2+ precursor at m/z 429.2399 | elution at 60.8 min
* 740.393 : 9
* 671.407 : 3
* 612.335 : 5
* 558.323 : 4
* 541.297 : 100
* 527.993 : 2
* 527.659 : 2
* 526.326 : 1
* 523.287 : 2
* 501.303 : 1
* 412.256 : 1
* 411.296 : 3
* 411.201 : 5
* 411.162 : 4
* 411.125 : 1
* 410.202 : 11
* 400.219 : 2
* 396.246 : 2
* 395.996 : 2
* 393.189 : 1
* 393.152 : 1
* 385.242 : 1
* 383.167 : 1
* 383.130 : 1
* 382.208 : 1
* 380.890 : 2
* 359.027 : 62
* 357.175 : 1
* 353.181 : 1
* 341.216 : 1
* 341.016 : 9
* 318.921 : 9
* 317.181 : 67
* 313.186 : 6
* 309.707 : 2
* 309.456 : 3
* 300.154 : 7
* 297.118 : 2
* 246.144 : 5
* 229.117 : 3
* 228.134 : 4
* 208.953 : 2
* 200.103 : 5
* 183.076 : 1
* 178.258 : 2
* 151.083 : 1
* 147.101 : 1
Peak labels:
m/z 246.14: y2 +QV
m/z 317.18: y3 +A
m/z 501.30: y5 +AI
m/z 558.32: y6 +G
m/z 671.41: y7 +L
m/z 300.15: b3 +GEL
m/z 357.18: b4 +G
m/z 541.30: b6 +AI
m/z 612.34: b7 +A
m/z 740.39: b8 +Q
m/z 228.13: y2-H2O
m/z 229.12: y2-NH3
m/z 412.26: y4-H2O
m/z 410.20: b5-H2O
m/z 523.29: b6-H2O
m/z 200.10: int AQ
m/z 313.19: int IAQ
Peptide call: GELGAIAQV 99%
Modifications: none
Monoisotopic mass: 856.4654 Da
Precursor mass error: -0.2 ppm
Intensity explained: 64%
Cleavages seen: 6 of 8
Protein: Dihydropyrimidinase-related protein 3 (DPYSL3, Q14195)
Organism: Homo sapiens
Residues the ladder does not order: G1-E2, A5-I6

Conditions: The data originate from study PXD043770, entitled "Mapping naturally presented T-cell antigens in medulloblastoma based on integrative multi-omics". Species: Homo sapiens. The sample: material: brain tumor tissue; clinical group: medulloblastoma; extract: HLA class I immunoprecipitation (W6/32). These are peptides measured without any protease digest. Spectra were acquired by CID fragmentation; the instrument was Orbitrap Fusion Lumos.